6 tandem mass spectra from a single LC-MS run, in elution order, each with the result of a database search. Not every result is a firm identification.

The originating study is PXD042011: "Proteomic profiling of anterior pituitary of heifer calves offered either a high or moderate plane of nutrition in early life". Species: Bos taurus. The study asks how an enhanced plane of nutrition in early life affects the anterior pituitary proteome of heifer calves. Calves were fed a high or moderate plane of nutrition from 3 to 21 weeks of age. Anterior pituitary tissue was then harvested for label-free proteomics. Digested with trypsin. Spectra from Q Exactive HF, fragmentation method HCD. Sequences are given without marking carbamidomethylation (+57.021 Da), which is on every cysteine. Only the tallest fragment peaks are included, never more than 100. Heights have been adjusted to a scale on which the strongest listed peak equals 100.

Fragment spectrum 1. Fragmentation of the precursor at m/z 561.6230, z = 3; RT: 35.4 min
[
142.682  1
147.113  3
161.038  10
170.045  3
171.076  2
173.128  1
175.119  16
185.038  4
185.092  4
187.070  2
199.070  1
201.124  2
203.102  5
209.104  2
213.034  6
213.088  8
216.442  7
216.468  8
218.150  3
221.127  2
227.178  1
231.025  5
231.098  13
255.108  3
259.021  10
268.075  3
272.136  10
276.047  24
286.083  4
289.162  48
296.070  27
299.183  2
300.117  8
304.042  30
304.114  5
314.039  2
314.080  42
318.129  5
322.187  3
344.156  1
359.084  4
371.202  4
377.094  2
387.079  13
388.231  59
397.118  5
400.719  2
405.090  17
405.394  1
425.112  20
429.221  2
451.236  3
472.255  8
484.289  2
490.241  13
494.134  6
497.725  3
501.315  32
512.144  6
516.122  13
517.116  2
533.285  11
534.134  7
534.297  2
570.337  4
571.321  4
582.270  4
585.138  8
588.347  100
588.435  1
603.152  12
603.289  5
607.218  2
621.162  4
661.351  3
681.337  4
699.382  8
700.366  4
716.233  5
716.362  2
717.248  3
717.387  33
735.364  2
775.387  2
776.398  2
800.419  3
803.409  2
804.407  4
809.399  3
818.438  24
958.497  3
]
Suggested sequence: AHLMEVQVNGGTVAEK, fair, 75% or anything else, speculative, 25%
Ions assigned:
mz,ion
582.270,b5
681.337,b6
147.113,y1
322.187,b3
809.399,b7
661.351,y7
429.221,y9-NH3(2+)
775.387,y8
209.104,b2

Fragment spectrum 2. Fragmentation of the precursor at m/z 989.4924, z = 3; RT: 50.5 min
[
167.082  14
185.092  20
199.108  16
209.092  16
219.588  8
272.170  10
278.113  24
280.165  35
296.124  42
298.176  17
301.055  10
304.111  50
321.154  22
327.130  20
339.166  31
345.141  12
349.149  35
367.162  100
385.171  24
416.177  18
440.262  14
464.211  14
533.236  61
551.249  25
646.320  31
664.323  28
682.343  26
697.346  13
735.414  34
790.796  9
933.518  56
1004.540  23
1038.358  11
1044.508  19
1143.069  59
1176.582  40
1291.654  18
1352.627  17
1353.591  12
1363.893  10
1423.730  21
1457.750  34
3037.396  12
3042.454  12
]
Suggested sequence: EPSAPSIPTPTYQSSPAGGHAPTPPTPAPR, good, 90%
Ions assigned:
mz,ion
367.162,b4-H2O
1143.069,y23(2+)
933.518,y9
296.124,b3-H2O
280.165,internal-PSI-H2O
735.414,y7
664.323,b7-H2O
682.343,b7
551.249,b6-H2O
385.171,b4
1004.540,y10
1423.730,y15
185.092,internal-PS
1291.654,y26(2+)
298.176,internal-PSI
1352.627,b13-NH3
199.108,a2
209.092,b2-H2O
440.262,y4
464.211,b5-H2O
167.082,internal-PS-H2O
272.170,y2

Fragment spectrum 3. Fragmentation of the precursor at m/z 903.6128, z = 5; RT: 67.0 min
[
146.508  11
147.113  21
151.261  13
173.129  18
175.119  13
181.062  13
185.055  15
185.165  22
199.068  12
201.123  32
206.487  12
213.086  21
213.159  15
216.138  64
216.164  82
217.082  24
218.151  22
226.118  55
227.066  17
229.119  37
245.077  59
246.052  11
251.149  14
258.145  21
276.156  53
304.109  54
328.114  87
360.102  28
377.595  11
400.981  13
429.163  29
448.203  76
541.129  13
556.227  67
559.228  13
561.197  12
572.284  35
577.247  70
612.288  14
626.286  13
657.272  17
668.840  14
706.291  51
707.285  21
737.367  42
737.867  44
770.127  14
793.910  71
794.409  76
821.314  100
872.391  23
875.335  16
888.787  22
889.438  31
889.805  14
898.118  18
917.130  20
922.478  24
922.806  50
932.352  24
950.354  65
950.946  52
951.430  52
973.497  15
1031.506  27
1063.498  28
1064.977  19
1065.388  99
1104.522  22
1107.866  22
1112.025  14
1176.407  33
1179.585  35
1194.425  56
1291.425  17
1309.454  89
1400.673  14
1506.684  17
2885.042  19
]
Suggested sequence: SLSHFGAGDHTILHLPEEVRPEIQTPDDLDEDEDEEGDEK, firm, 99%
Ions assigned:
mz,ion
821.314,y7
1065.388,y9
1309.454,y11
328.114,internal-PDD
794.409,b15(2+)+i
448.203,y4
793.910,b15(2+)
577.247,y5
556.227,internal-PDDLD
950.354,y8
245.077,internal-DE
1194.425,y10
276.156,y2
706.291,y6
922.806,b25(3+)+i
737.867,b14(2+)+i
737.367,b14(2+)
229.119,internal-EV
572.284,b5
1176.407,y10-H2O
201.123,b2
429.163,internal-TPDD
360.102,internal-DED
1031.506,b28(3+)
217.082,internal-DE-CO
922.478,b25(3+)
932.352,y8-H2O
872.391,b9
888.787,b24(3+)
258.145,y2-H2O
147.113,y1
213.086,internal-PD
173.129,a2
227.066,internal-DE-H2O
875.335,y15(2+)
612.288,b12(2+)
251.149,internal-LH
668.840,b13(2+)

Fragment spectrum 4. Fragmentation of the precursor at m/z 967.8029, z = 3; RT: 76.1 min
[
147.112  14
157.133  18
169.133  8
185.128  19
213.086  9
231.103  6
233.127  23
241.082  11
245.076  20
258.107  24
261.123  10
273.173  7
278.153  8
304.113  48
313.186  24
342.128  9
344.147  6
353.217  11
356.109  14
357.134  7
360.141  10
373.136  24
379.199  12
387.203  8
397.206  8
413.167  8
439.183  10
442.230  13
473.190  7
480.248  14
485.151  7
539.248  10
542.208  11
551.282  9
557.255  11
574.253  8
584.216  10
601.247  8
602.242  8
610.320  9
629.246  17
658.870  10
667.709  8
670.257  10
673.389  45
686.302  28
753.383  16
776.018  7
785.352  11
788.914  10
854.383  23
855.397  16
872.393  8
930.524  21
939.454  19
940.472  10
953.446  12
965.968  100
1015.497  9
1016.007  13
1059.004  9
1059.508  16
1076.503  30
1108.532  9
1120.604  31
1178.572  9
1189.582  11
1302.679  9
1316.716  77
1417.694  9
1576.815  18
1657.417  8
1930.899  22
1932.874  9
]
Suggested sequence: ALQEDEVSVPGSNSADLLHWTTATTMK, firm, 99%
Ions assigned:
mz,ion
965.968,y18(2+)
1076.503,y9
686.302,b6
258.107,internal-QE
373.136,internal-QED
313.186,b3
854.383,b8-H2O
1930.899,y18
245.076,internal-ED
185.128,b2
939.454,y8
157.133,a2
753.383,y7
1059.508,y9-NH3
480.248,y4
147.112,y1
1016.007,y19(2+)+i
442.230,b4
379.199,y3
953.446,b9-H2O
1189.582,y10
557.255,b5
785.352,b7
539.248,b5-H2O
261.123,y2-NH3
1108.532,y21(2+)
1059.004,y20(2+)
1417.694,y12
1302.679,y11
1015.497,y19(2+)
551.282,y5
872.393,b8
278.153,y2

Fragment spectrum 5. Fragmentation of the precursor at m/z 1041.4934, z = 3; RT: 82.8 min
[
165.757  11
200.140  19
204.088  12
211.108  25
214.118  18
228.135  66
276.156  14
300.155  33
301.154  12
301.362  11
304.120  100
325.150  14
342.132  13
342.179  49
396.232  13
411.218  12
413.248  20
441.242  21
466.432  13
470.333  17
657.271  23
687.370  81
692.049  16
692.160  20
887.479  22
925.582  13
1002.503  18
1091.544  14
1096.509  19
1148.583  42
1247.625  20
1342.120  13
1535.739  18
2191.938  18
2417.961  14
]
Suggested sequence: VQNVEDFVPEDSLDGSFLEDTVPAKDEK, good, 90%
Ions assigned:
mz,ion
687.370,y6
228.135,b2
342.179,b3
211.108,b2-NH3
657.271,internal-PEDSLD
887.479,y8
441.242,b4
413.248,a4
200.140,a2
1096.509,y20(2+)
214.118,internal-NV
1002.503,y9
1535.739,y14
276.156,y2
325.150,b3-NH3

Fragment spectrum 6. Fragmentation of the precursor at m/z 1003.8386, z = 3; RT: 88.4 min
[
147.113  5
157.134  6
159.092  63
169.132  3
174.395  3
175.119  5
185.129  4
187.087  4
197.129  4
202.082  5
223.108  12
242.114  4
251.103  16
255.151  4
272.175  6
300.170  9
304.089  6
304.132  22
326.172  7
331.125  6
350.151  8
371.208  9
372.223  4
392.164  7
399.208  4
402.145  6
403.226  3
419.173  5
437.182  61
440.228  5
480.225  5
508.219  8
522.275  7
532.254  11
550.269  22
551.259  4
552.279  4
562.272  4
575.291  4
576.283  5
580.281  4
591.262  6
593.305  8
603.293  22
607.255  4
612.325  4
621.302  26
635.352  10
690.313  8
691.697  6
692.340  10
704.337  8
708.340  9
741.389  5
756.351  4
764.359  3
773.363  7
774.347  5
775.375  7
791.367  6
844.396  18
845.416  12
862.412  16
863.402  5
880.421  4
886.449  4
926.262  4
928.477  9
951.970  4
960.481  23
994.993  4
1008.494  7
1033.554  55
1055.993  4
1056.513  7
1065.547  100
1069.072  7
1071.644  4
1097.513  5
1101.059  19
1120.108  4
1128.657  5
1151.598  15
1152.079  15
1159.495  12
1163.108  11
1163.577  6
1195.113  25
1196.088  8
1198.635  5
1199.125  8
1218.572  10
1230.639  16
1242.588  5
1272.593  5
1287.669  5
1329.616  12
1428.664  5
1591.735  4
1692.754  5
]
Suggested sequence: SYWLASTAPLPM(+15.99)TPLSEDEIRPYISR, good, 90%
Ions assigned:
mz,ion
1065.547,y18(2+)
159.092,Imm-W
437.182,b3
1033.554,y18-CH4SO(2+)
621.302,b5
1195.113,y21(2+)
960.481,y16(2+)
550.269,b4
603.293,b5-H2O
1101.059,y19(2+)
1230.639,y22(2+)
862.412,b8-H2O
251.103,b2
1151.598,y20(2+)
223.108,a2
532.254,b4-H2O
1163.108,y21-CH4SO(2+)
635.352,y5
928.477,y16-CH4SO(2+)
708.340,b6
300.170,internal-WL
371.208,internal-WLA
593.305,a5
350.151,internal-YW
522.275,a4
1008.494,y17-NH3(2+)
1069.072,y19-CH4SO(2+)
272.175,internal-WL-CO
791.367,b7-H2O
157.134,internal-LA-CO
419.173,b3-H2O
175.119,y1
1198.635,y22-CH4SO(2+)
880.421,b8
951.970,y16-NH3(2+)
185.129,internal-LA